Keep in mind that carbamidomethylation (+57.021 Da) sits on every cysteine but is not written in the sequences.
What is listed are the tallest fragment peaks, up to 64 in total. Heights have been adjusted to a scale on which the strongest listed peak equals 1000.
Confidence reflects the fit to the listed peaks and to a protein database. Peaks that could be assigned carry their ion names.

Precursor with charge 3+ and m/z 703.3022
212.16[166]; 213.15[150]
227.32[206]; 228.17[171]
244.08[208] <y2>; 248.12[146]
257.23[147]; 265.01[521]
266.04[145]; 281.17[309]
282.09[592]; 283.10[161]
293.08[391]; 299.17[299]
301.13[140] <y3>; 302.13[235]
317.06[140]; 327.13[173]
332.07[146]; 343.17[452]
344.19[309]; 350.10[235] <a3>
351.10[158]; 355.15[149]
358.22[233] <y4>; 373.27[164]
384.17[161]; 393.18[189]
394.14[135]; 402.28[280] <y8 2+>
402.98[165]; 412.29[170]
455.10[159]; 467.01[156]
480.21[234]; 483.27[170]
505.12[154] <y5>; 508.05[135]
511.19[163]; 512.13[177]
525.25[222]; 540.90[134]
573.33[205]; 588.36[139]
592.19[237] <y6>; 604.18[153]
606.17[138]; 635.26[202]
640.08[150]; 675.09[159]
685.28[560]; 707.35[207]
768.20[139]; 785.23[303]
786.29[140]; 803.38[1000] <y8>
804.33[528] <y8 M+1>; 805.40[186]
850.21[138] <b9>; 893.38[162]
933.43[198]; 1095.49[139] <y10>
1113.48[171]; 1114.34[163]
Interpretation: FDDN[+0.9840]GGGSVYYEPNSFGGPK [70%]; FDDNGGGSVYYEPN[+0.9840]SFGGPK [5%]; something unlisted [25%]
Too few site-determining ions to place the modification firmly.
Precursor neutral mass: 2106.885 Da

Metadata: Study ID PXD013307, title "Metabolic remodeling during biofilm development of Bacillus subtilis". This sample is of Bacillus subtilis subsp. subtilis NCIB 3610 = ATCC 6051 = DSM 10 origin. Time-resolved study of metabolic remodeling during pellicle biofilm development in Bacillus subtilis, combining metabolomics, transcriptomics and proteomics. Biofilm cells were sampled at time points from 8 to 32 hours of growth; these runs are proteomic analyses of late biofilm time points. Proteolysis was carried out with trypsin. The fragmentation method was HCD. MS2 resolution: low (0.5 m/z tolerance).